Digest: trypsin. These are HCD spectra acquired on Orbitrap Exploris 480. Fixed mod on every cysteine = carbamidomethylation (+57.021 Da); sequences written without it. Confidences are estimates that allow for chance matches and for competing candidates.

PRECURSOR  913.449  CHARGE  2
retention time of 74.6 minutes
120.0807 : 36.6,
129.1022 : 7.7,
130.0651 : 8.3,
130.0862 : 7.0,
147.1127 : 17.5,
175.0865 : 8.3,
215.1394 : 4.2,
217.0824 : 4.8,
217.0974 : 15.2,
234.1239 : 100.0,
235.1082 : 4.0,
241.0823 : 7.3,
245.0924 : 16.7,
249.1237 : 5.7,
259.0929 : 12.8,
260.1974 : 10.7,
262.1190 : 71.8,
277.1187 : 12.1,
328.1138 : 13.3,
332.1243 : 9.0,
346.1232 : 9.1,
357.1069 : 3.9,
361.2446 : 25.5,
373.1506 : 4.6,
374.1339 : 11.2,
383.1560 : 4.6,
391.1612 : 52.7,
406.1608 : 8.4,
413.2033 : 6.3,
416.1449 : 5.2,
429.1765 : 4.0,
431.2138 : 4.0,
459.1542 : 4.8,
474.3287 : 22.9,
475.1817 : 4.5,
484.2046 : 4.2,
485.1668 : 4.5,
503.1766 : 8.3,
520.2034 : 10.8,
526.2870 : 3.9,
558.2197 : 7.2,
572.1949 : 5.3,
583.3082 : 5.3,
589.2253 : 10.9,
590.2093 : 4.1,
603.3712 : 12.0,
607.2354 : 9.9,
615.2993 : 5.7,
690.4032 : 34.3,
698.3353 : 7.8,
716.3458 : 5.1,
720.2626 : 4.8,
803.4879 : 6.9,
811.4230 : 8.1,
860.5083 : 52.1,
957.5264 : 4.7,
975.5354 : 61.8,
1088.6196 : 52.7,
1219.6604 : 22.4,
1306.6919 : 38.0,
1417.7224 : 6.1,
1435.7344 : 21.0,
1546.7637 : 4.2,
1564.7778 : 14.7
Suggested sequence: NFEESMLDGLSELTIK [confident]
Chemical formula: C79H128N18O29S
Explained intensity: 86%
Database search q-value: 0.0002
Order not shown by the fragments: N1-F2
Explained peaks: 120.0807 imm. F, 129.1022 y1-H2O, 130.0862 y1-NH3, 147.1127 y1, 215.1394 internal-LT, 217.0824 internal-ES, 234.1239 a2, 241.0823 internal-EE-H2O, 245.0924 b2-NH3, 249.1237 internal-FE-CO, 259.0929 internal-EE, 260.1974 y2, 262.1190 b2, 277.1187 internal-FE, 328.1138 internal-EES-H2O, 346.1232 internal-EES, 361.2446 y3, 373.1506 b3-H2O, 374.1339 b3-NH3, 391.1612 b3, 406.1608 internal-FEE, 431.2138 internal-SELT, 474.3287 y4, 503.1766 b4-NH3, 520.2034 b4, 589.2253 b5-H2O, 590.2093 b5-NH3, 603.3712 y5, 607.2354 b5, 690.4032 y6, 720.2626 b6-H2O, 803.4879 y7, 860.5083 y8, 957.5264 y9-H2O, 975.5354 y9, 1088.6196 y10, 1219.6604 y11, 1306.6919 y12, 1417.7224 y13-H2O, 1435.7344 y13, 1546.7637 y14-H2O, 1564.7778 y14